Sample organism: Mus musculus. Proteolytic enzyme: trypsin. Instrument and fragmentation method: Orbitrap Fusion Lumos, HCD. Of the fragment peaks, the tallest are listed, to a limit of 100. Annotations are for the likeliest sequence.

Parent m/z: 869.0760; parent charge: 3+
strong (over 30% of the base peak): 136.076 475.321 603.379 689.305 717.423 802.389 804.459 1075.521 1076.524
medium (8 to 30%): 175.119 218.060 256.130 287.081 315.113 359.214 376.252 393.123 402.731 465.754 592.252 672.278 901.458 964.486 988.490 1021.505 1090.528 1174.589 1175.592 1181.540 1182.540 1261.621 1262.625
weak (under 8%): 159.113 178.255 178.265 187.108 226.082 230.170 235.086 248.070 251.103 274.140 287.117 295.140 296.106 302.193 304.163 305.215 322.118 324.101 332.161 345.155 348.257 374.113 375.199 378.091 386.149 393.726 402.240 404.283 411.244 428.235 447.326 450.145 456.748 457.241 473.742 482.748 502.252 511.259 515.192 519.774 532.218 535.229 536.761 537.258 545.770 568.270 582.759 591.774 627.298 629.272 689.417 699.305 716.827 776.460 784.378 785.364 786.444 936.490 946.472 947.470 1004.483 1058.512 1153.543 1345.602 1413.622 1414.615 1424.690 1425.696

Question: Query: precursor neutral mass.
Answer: 2604.206 Da, from (m/z − 1.00728) × 3.

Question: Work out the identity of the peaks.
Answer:
689.305 → y6
603.379 → b3
1076.524 → y10 isotope
475.321 → b2
802.389 → y7
1075.521 → y10
136.076 → Imm-Y
717.423 → b4
804.459 → b5
376.252 → b1
175.119 → y1
964.486 → b6
1021.505 → b7
988.490 → y9
901.458 → y8
1262.625 → y12 isotope
672.278 → y6-NH3
218.060 → internal C[+57.0215]G
1182.540 → b8 isotope
1181.540 → b8
1261.621 → y12
256.130 → internal SVS-H2O
1175.592 → y11 isotope
1174.589 → y11
315.113 → internal PGC[+57.0215]
592.252 → y5
786.444 → b5-H2O
515.192 → internal PGC[+57.0215]AE
785.364 → y7-NH3
159.113 → internal SV-CO
378.091 → internal C[+57.0215]GC[+57.0215]
187.108 → internal SV
348.257 → a1
1153.543 → a8
375.199 → y3
345.155 → y6^2+
386.149 → internal PGC[+57.0215]A
274.140 → internal SVS
305.215 → whole tag
1414.615 → b10-NH3
296.106 → internal C[+57.0215]Y-CO
304.163 → y2
251.103 → internal YS
936.490 → a6
947.470 → b6-H2O isotope
784.378 → y7-H2O
946.472 → b6-H2O
248.070 → internal SC[+57.0215]
1004.483 → b7-NH3
447.326 → a2
1413.622 → b10-H2O
535.229 → y4
1424.690 → y13
776.460 → a5
324.101 → internal C[+57.0215]Y

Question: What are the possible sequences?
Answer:
* [+304.2071]-AVQNSC[+57.0215]GC[+57.0215]YSVSSVLPGC[+57.0215]AER | 99%

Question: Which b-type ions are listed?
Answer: b1, b2, b3, b4, b5, b6, b7 and b8.